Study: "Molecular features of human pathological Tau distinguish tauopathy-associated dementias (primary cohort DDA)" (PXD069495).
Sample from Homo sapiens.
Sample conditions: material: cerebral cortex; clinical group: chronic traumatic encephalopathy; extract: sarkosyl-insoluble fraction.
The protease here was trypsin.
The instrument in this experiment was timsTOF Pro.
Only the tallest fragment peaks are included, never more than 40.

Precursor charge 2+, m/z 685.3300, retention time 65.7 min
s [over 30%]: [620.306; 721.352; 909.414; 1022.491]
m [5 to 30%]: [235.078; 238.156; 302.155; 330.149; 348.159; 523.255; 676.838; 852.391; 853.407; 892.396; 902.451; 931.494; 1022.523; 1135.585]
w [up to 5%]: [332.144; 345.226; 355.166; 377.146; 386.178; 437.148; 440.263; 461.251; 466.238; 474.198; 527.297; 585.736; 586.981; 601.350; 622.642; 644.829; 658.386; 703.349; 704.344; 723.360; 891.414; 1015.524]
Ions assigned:
m/z 909.414: y_9+
m/z 620.306: y_6+
m/z 721.352: y_7+
m/z 1022.491: y_10+
m/z 348.159: b_3+
m/z 302.155: int. LGM
m/z 852.391: y_8+
m/z 235.078: b_2+
m/z 892.396: y_9-NH3+
m/z 330.149: b_3-H2O+
m/z 523.255: y_5+
m/z 1135.585: y_11+
m/z 466.238: y_4+
m/z 377.146: int. GFGD
m/z 461.251: b_4+
m/z 703.349: y_7-H2O+
m/z 891.414: y_9-H2O+
m/z 474.198: int. PGFGD
Possible peptides:
1) M[+15.9949]SILGMTPGFGDK	secure, 99%
Mods: oxidation on M1
Formula: C59H96N14O19S2
Monoisotopic mass: 1368.6418 Da
Explained intensity: 78%
Cleavages seen: 8 of 12
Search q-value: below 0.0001
From protein: Glutamate dehydrogenase 1, mitochondrial (GLUD1, P00367)
Protein positions: 290-302
Neutral mass: 1368.645 Da
Residues the ladder does not order: M1-S2, F10-K13